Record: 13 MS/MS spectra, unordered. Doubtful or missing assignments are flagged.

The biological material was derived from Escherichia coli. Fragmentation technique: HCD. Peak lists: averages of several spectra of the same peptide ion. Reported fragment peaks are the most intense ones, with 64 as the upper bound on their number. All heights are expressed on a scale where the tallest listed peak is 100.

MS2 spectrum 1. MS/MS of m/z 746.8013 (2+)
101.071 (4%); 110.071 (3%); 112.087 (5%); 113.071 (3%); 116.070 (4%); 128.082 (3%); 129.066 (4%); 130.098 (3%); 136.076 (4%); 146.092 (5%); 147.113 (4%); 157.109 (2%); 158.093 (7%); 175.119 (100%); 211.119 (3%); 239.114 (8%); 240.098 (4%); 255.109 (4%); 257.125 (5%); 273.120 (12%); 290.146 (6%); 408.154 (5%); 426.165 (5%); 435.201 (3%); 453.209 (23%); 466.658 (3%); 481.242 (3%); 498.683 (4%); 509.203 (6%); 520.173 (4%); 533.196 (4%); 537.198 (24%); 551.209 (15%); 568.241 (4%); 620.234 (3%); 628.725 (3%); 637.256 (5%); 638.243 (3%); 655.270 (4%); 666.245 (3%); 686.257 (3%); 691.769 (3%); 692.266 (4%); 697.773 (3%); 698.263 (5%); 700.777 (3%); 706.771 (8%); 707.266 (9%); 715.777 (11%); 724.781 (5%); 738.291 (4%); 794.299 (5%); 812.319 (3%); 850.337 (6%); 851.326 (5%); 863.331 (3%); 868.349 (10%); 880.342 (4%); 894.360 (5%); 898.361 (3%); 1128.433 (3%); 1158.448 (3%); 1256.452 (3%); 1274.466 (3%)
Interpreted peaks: 175.119 y(1); 290.146 y(2); 453.209 y(3); 568.241 y(4); 655.270 y(5); 257.125 b(2); 666.245 b(5); 157.109 y(1)-H2O; 158.093 y(1)-NH3; 273.120 y(2)-NH3; 435.201 y(3)-H2O; 551.209 y(4)-NH3; 637.256 y(5)-H2O; 638.243 y(5)-NH3; 239.114 b(2)-H2O; 240.098 b(2)-NH3; 101.071 a(1); 738.291 precursor-NH3^2; 112.087 imm(R-NH3); 136.076 imm(Y)
Assignment: QQIEEATSDYDR with a potassium ion in place of a proton (+37.956 Da); the site is not settled
ID confidence: secure
Close rivals: nothing close

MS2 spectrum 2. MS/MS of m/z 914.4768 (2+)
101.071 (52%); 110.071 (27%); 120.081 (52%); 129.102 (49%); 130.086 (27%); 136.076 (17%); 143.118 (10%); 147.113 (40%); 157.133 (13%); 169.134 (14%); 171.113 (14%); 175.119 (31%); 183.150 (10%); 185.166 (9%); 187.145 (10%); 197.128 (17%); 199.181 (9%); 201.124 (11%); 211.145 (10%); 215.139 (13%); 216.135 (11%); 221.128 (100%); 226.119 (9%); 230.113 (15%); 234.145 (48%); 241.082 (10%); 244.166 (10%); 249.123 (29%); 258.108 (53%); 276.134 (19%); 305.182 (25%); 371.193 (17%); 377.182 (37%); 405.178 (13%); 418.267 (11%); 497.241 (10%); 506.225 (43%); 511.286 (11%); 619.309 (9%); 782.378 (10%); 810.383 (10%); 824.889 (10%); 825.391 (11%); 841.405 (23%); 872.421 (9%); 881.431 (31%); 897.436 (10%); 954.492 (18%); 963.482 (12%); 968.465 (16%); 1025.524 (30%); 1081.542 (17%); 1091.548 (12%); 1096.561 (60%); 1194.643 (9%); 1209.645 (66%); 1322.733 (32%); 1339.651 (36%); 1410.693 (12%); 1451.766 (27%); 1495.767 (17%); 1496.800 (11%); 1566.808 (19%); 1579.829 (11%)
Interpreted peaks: 147.113 y(1); 234.145 y(2); 305.182 y(3); 418.267 y(4); 841.405 y(9); 954.492 y(10); 1025.524 y(11); 1096.561 y(12); 1209.645 y(13); 1322.733 y(14); 1451.766 y(15); 1579.829 y(16); 249.123 b(2); 377.182 b(3); 506.225 b(4); 619.309 b(5); 1339.651 b(13); 1410.693 b(14); 129.102 y(1)-H2O; 130.086 y(1)-NH3; 216.135 y(2)-H2O; 221.128 a(2); 143.118 int(LG-CO); 171.113 int(LG); 230.113 int(QE-CO); 258.108 int(QE); 276.134 int(FQ); 371.193 int(QEI); 405.178 int(FQE); 101.071 imm(Q); 120.081 imm(F)
Assignment: TFQEILAALGTGDALASK and a sodium ion in place of a proton (+21.982 Da), position not fixed by the fragments
ID confidence: secure
Close rivals: nothing close

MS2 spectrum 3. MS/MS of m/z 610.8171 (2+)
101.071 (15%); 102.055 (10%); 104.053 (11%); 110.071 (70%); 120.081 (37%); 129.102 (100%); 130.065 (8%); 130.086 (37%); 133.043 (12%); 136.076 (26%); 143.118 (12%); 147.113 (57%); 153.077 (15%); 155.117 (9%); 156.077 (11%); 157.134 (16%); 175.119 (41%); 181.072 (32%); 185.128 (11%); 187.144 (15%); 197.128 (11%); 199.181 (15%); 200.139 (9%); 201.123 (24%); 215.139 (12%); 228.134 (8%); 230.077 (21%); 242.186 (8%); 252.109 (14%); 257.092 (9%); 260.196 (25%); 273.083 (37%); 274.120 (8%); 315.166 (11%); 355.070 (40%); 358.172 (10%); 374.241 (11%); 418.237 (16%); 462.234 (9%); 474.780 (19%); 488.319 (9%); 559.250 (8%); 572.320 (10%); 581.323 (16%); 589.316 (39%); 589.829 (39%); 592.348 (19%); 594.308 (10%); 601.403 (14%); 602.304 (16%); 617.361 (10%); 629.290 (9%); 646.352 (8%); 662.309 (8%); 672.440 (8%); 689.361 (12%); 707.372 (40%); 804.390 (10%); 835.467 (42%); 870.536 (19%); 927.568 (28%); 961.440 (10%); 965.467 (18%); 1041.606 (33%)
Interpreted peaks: 147.113 y(1); 260.196 y(2); 374.241 y(3); 592.348 y(5); 707.372 y(6); 835.467 y(7); 418.237 y(7)^2; 474.780 y(8)^2; 273.083 b(3); 629.290 b(6); 961.440 b(9); 129.102 y(1)-H2O; 130.086 y(1)-NH3; 242.186 y(2)-H2O; 689.361 y(6)-H2O; 602.304 precursor-NH3^2; 462.234 int(KDFA); 120.081 imm(F)
Assignment: (carb)-GGDIKDFANLK
ID confidence: secure
Close rivals: nothing close

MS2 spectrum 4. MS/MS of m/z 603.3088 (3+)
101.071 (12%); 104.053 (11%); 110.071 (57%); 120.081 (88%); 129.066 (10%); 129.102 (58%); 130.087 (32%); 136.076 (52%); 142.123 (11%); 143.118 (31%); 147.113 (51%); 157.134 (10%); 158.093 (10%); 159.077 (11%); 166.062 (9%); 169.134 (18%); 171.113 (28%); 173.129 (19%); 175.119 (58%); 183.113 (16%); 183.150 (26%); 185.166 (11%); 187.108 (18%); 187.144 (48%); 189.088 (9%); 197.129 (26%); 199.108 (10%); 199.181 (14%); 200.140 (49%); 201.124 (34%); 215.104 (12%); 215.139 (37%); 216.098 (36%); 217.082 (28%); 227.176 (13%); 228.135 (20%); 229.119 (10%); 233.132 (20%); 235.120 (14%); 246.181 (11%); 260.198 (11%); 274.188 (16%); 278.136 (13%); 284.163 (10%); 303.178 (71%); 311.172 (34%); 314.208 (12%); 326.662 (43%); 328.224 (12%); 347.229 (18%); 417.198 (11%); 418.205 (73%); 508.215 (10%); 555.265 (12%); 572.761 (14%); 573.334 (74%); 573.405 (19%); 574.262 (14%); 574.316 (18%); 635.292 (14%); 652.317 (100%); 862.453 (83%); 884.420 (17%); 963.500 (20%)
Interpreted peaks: 175.119 y(1); 215.139 b(2); 158.093 y(1)-NH3; 197.129 b(2)-H2O; 311.172 b(3)-H2O; 187.144 a(2); 110.071 imm(H)
Assignment: ITNITDVTPIPHNGC(cam)R
ID confidence: uncertain
Close rivals: nothing close

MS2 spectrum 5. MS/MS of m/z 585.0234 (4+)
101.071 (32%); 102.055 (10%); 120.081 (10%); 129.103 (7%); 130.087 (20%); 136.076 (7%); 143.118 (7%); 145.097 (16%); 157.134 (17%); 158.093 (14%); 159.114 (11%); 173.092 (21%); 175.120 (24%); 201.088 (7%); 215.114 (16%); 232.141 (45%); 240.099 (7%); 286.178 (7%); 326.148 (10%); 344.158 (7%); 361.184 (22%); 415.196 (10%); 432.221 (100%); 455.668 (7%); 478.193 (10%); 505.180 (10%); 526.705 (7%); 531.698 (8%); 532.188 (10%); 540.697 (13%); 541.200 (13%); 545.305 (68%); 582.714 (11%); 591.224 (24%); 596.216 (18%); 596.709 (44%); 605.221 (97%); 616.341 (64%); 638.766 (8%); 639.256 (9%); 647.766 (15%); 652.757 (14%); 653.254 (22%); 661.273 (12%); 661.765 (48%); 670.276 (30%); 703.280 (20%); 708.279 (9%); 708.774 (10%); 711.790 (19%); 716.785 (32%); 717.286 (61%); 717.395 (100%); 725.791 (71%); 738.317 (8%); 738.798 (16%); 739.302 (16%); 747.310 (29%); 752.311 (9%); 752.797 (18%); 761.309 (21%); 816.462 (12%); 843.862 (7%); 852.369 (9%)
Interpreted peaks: 175.120 y(1); 232.141 y(2); 361.184 y(3); 432.221 y(4); 545.305 y(5); 616.341 y(6); 717.395 y(7); 816.462 y(8); 158.093 y(1)-NH3; 215.114 y(2)-NH3; 344.158 y(3)-NH3; 415.196 y(4)-NH3; 240.099 b(2)-H2O; 101.071 a(1); 286.178 int(TAI); 102.055 imm(E)
Assignment: QEQQEQEAAELQAVTAIAEGR with a potassium ion in place of a proton (+37.956 Da); the site is not settled
ID confidence: probable
Close rivals: nothing close

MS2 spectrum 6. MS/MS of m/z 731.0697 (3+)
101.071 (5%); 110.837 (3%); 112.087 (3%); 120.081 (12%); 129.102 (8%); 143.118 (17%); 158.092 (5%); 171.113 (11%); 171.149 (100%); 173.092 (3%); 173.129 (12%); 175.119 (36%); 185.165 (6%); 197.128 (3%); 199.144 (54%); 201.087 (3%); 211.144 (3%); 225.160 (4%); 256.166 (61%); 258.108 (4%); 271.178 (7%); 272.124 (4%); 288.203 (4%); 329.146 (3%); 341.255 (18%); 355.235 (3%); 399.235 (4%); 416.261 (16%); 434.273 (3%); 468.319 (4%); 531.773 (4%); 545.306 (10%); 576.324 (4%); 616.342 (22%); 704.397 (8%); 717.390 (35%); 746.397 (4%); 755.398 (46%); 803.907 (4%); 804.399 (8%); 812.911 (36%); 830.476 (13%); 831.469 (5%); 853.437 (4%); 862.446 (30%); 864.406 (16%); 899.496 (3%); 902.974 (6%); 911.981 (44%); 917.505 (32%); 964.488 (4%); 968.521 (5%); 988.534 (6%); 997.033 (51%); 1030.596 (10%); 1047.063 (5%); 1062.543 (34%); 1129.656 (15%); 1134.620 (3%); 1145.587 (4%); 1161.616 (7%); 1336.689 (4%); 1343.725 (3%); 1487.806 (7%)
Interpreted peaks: 175.119 y(1); 288.203 y(2); 416.261 y(3); 545.306 y(4); 616.342 y(5); 717.390 y(6); 830.476 y(7); 917.505 y(8); 1030.596 y(9); 1129.656 y(10); 1487.806 y(14); 812.911 y(15)^2; 862.446 y(16)^2; 911.981 y(17)^2; 968.521 y(18)^2; 997.033 y(19)^2; 199.144 b(2); 256.166 b(3); 468.319 b(5); 704.397 b(7); 1062.543 b(11); 1161.616 b(12); 158.092 y(1)-NH3; 271.178 y(2)-NH3; 399.235 y(3)-NH3; 899.496 y(8)-H2O; 803.907 y(15)-H2O^2; 804.399 y(15)-NH3^2; 853.437 y(16)-H2O^2; 902.974 y(17)-H2O^2; 1343.725 b(14)-H2O; 171.149 a(2); 143.118 int(GI-CO); 171.113 int(GI); 173.092 int(TA); 201.087 int(AE); 258.108 int(EQ); 329.146 int(AEQ); 101.071 imm(Q); 112.087 imm(R-NH3); 831.469 y(7) 13C
Assignment: VVGIVVDGVSDVLSLTAEQIR and a sodium ion in place of a proton (+21.982 Da), position not fixed by the fragments
ID confidence: secure
Close rivals: nothing close

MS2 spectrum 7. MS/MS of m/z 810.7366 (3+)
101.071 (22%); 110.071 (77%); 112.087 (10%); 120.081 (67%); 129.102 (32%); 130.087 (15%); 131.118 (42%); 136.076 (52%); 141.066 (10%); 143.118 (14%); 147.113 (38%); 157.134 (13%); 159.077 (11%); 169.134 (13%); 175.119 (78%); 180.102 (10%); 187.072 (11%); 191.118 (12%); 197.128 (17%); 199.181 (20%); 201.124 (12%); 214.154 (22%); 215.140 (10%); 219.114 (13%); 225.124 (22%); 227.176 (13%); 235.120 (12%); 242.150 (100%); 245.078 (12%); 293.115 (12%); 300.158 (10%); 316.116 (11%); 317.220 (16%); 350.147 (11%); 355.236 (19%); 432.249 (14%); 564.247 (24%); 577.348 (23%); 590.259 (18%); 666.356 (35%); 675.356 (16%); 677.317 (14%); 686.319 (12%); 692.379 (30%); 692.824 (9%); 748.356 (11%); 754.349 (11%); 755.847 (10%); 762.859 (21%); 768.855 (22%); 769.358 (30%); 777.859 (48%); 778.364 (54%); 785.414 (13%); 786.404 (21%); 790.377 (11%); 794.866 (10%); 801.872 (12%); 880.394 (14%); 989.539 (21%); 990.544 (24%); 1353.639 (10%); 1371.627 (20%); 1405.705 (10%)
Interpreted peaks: 147.113 y(1); 317.220 y(3); 432.249 y(4); 666.356 y(6); 1371.627 y(13); 686.319 y(13)^2; 242.150 b(2); 355.236 b(3); 129.102 y(1)-H2O; 130.087 y(1)-NH3; 677.317 y(13)-H2O^2; 880.394 y(16)-NH3^2; 225.124 b(2)-NH3; 214.154 a(2); 300.158 int(LAD); 316.116 int(ADE); 350.147 int(PHD); 101.071 imm(Q); 110.071 imm(H); 136.076 imm(Y)
Assignment: LQILADEYLPVDEGGIPHDGLK + a potassium ion in place of a proton (+37.956 Da) (site open)
ID confidence: probable
Close rivals: nothing close

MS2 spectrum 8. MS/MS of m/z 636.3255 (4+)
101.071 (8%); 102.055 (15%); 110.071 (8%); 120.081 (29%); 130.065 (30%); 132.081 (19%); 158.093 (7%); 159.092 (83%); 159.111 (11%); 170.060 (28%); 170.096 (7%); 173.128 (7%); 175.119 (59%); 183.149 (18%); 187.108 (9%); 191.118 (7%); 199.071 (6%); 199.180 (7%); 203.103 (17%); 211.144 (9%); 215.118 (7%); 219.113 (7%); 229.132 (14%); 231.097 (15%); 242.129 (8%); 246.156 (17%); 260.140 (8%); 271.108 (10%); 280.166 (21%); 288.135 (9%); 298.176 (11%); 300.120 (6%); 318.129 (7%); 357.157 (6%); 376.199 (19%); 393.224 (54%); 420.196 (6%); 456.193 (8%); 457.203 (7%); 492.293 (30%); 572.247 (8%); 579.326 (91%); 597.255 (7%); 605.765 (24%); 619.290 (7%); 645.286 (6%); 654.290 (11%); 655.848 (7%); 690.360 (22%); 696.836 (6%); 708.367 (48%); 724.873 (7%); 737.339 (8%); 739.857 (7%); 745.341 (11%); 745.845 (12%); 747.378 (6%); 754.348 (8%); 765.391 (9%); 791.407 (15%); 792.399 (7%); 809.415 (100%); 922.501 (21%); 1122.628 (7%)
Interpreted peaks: 175.119 y(1); 246.156 y(2); 393.224 y(3); 492.293 y(4); 579.326 y(5); 708.367 y(6); 809.415 y(7); 922.501 y(8); 288.135 b(2); 158.093 y(1)-NH3; 229.132 y(2)-NH3; 376.199 y(3)-NH3; 690.360 y(6)-H2O; 791.407 y(7)-H2O; 357.157 b(3)-H2O; 572.247 b(5)-H2O; 260.140 a(2); 159.111 int(SV-CO); 183.149 int(PL-CO); 187.108 int(SV); 191.118 int(FA-CO); 203.103 int(TE-CO); 211.144 int(PL); 219.113 int(FA); 231.097 int(TE); 280.166 int(PLS-H2O); 298.176 int(PLS); 300.120 int(TES-H2O); 318.129 int(TES); 101.071 imm(Q); 102.055 imm(E); 120.081 imm(F); 159.092 imm(W); 792.399 y(7)-H2O 13C
Assignment: WTSQSALDLGEPLSLITESVFAR plus a sodium ion in place of a proton (+21.982 Da), site not determined
ID confidence: probable
Close rivals: nothing close

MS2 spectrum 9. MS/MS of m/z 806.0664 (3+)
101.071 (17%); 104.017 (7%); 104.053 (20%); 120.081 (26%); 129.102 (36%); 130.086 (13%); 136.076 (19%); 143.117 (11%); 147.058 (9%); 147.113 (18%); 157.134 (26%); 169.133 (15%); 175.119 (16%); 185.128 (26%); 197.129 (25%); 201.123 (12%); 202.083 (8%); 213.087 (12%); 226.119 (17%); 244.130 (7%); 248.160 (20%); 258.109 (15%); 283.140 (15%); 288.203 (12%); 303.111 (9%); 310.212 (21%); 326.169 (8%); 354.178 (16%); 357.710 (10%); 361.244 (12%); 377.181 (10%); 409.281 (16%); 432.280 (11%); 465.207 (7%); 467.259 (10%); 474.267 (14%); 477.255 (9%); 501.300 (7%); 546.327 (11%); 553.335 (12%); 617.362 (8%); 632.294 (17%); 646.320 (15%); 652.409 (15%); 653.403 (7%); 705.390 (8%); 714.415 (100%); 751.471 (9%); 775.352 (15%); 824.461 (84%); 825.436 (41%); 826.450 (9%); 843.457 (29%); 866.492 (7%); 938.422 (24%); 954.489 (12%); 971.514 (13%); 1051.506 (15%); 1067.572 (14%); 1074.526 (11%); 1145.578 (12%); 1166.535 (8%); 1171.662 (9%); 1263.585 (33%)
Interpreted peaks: 147.113 y(1); 248.160 y(2); 361.244 y(3); 432.280 y(4); 546.327 y(5); 617.362 y(6); 714.415 y(7); 357.710 y(7)^2; 843.457 y(8); 971.514 y(9); 244.130 b(2); 553.335 b(5); 652.409 b(6); 751.471 b(7); 866.492 b(8); 1067.572 b(11); 129.102 y(1)-H2O; 130.086 y(1)-NH3; 954.489 y(9)-NH3; 477.255 y(9)-H2O^2; 226.119 b(2)-H2O; 202.083 int(GSG); 283.140 int(PAN); 310.212 int(PVI); 354.178 int(PANA); 409.281 int(PVIV); 467.259 int(PANAL); 101.071 imm(Q); 104.053 imm(M); 653.403 b(6) 13C
Assignment: DKPVIVVDGSGMQC(ox)QEPANALTK
ID confidence: secure
Close rivals: nothing close

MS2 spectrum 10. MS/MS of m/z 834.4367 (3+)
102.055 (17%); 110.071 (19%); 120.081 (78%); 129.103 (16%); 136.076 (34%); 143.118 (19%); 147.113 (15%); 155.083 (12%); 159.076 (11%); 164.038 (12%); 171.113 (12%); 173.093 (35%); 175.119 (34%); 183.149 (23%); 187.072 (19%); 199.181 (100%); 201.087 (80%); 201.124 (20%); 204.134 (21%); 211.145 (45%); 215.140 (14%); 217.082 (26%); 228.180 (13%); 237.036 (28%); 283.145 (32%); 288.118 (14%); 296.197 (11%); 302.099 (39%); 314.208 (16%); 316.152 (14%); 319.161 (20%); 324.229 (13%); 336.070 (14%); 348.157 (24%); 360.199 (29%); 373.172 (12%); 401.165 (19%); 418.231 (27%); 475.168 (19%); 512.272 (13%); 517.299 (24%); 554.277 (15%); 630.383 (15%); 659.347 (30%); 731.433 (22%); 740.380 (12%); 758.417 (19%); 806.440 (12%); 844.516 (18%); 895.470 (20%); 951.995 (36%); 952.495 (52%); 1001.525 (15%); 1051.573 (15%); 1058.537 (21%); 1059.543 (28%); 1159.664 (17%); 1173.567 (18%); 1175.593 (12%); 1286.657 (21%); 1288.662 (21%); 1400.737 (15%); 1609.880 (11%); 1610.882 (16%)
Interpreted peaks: 175.119 y(1); 360.199 y(3); 659.347 y(6); 758.417 y(7); 895.470 y(8); 1058.537 y(9); 1173.567 y(10); 1286.657 y(11); 1609.880 y(14); 199.181 a(2); 288.118 int(SEA); 296.197 int(LLS-H2O); 314.208 int(LLS); 324.229 int(PLI); 102.055 imm(E); 110.071 imm(H); 136.076 imm(Y); 1610.882 y(14) 13C
Assignment: LLLSEAC(hex)PLILDYHVALDNAR
ID confidence: probable
Close rivals: nothing close

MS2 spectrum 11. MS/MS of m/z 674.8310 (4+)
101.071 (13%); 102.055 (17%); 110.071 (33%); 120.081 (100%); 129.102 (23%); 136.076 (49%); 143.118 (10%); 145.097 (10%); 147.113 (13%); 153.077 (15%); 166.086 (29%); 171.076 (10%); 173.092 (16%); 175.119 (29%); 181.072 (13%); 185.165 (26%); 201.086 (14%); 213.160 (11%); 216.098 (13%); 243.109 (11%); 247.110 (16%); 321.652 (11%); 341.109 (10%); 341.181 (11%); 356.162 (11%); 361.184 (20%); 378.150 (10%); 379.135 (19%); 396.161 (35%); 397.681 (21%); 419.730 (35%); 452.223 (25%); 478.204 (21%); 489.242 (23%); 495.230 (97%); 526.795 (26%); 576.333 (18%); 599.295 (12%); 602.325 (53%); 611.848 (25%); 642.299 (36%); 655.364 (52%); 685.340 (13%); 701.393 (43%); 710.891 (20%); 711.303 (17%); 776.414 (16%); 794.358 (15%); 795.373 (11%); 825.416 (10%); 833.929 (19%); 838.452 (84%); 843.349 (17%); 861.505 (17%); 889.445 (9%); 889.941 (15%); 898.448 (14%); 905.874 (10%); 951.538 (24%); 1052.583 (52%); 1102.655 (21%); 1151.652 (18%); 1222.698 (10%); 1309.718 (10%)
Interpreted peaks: 175.119 y(1); 361.184 y(3); 489.242 y(4); 602.325 y(5); 701.393 y(6); 838.452 y(7); 419.730 y(7)^2; 951.538 y(8); 1052.583 y(9); 526.795 y(9)^2; 1151.652 y(10); 576.333 y(10)^2; 1222.698 y(11); 611.848 y(11)^2; 1309.718 y(12); 655.364 y(12)^2; 776.414 y(14)^2; 833.929 y(15)^2; 898.448 y(16)^2; 396.161 b(3); 495.230 b(4); 642.299 b(5); 321.652 b(5)^2; 825.416 y(15)-NH3^2; 889.445 y(16)-H2O^2; 889.941 y(16)-NH3^2; 378.150 b(3)-H2O; 379.135 b(3)-NH3; 478.204 b(4)-NH3; 356.162 b(6)-H2O^2; 145.097 int(TA-CO); 173.092 int(TA); 185.165 int(VL-CO); 201.086 int(AE); 213.160 int(VL); 216.098 int(QS); 243.109 int(NQ); 101.071 imm(Q); 102.055 imm(E); 110.071 imm(H); 120.081 imm(F)
Assignment: HS(carb)QVFSTAEDNQSAVTIHVLQGER
ID confidence: secure
Close rivals: nothing close

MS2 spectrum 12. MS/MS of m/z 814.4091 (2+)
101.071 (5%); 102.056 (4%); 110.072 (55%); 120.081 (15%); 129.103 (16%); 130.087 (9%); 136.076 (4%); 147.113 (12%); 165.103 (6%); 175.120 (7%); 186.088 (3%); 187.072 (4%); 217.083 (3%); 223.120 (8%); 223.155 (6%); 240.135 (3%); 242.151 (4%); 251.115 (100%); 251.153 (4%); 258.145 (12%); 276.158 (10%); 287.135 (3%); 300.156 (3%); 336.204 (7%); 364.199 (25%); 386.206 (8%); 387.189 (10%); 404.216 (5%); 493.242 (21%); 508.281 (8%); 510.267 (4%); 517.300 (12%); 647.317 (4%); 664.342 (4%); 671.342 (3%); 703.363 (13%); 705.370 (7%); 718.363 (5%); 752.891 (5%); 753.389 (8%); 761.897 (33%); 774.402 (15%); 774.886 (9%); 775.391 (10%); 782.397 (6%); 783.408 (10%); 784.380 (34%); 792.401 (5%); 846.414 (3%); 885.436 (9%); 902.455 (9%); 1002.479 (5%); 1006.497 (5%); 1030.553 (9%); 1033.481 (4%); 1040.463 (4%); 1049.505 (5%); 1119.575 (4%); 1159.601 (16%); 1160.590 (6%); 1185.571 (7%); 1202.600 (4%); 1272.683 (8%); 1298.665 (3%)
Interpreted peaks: 147.113 y(1); 276.158 y(2); 404.216 y(3); 517.300 y(4); 703.363 y(6); 774.402 y(7); 902.455 y(8); 1030.553 y(9); 1159.601 y(10); 1272.683 y(11); 705.370 y(12)^2; 129.103 y(1)-H2O; 130.087 y(1)-NH3; 258.145 y(2)-H2O; 386.206 y(3)-H2O; 387.189 y(3)-NH3; 885.436 y(8)-NH3; 300.156 int(GEL); 101.071 imm(Q); 102.056 imm(E); 110.072 imm(H); 1160.590 y(10) 13C
Assignment: M(ox)AHIEKQAGELQEK
ID confidence: secure
Close rivals: nothing close

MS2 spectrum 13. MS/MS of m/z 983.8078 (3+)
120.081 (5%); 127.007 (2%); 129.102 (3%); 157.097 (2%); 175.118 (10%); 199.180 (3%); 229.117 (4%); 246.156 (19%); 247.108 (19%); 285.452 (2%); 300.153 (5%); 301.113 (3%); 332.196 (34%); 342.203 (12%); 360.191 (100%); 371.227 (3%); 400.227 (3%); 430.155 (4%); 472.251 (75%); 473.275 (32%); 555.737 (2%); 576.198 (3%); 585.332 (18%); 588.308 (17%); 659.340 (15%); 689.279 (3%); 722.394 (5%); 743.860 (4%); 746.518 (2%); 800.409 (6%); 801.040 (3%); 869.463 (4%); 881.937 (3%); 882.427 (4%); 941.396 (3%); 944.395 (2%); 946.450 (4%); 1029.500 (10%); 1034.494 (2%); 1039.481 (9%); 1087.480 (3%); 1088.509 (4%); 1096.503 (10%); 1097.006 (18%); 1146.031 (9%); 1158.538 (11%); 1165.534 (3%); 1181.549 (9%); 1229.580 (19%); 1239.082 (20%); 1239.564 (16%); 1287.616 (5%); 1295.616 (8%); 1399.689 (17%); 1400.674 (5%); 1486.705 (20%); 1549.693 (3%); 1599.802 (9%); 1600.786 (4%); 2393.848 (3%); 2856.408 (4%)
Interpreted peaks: 175.118 y(1); 246.156 y(2); 472.251 y(4); 585.332 y(5); 722.394 y(6); 869.463 y(7); 1029.500 y(8); 1158.538 y(9); 1229.580 y(10); 1399.689 y(12); 1486.705 y(13); 743.860 y(13)^2; 1599.802 y(14); 800.409 y(14)^2; 881.937 y(15)^2; 946.450 y(16)^2; 1039.481 y(18)^2; 1096.503 y(19)^2; 1146.031 y(20)^2; 1181.549 y(21)^2; 1239.082 y(22)^2; 1295.616 y(23)^2; 247.108 b(2); 360.191 b(3); 473.275 b(4); 588.308 b(5); 659.340 b(6); 1239.564 b(22)^2; 1087.480 y(19)-H2O^2; 332.196 a(3); 229.117 int(ID); 300.153 int(IDA); 301.113 int(NGE); 342.203 int(IID); 371.227 int(LSGL); 430.155 int(NGEE); 120.081 imm(F); 882.427 y(15)^2 13C; 1097.006 y(19)^2 13C; 1400.674 y(12) 13C; 1600.786 y(14) 13C
Assignment: (fo)-FAIIDAVNGEEYLSGLAEC(cam)FHLPEAR
ID confidence: secure
Close rivals: nothing close